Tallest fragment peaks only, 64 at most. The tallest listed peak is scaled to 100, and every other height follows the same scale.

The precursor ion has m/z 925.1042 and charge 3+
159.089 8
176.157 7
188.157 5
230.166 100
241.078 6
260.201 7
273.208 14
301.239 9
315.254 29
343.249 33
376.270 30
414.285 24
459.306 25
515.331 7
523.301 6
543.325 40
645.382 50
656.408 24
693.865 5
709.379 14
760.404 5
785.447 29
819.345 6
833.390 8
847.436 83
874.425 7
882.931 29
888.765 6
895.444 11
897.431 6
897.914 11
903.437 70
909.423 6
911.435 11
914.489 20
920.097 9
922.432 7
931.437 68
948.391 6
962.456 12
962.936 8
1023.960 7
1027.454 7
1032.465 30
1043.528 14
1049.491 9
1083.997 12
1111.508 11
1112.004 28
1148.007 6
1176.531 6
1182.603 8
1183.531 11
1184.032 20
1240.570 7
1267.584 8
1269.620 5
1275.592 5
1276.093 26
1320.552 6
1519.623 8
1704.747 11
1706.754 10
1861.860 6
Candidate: (tmt)-IAELEEERSQGSTSN(deam)SDWM(ox)K(tmt) as its M+1 isotope
Conf.: moderate
Not ruled out: (tmt)-IAELEEERSQ(deam)GSTSNSDWM(ox)K(tmt) as its M+1 isotope [very low]
Protein: Microtubule-associated protein 1B (Map1b, P14873) | Residues: 328-347 | Organism: Mus musculus | Precursor neutral mass: 2772.291 Da (M+1 peak)
Ions assigned (top candidate): 376.270 y1, 523.301 y2, 709.379 y3, 911.435 y5, 343.249 b1, 414.285 b2, 543.325 b3, 656.408 b4, 785.447 b5, 914.489 b6, 1043.528 b7, 1861.860 b15, 931.437 b15++, 1032.465 b17++, 459.306 y2-CH4SO, 645.382 y3-CH4SO, 760.404 y4-CH4SO, 847.436 y5-CH4SO, 962.456 y6-CH4SO, 1049.491 y7-CH4SO, 1182.603 b8-NH3, 1269.620 b9-NH3, 922.432 b15-H2O++, 1023.960 b17-NH3++, 315.254 a1, 515.331 a3, 903.437 precursor-CH4SO+++, 159.089 immonium W, 230.166 whole tag

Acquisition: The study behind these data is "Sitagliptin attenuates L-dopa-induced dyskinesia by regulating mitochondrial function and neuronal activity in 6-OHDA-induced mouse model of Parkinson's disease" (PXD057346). The material is from Mus musculus. Enzyme: trypsin. Tandem mass spectra were obtained on Orbitrap Exploris 240 by means of HCD fragmentation.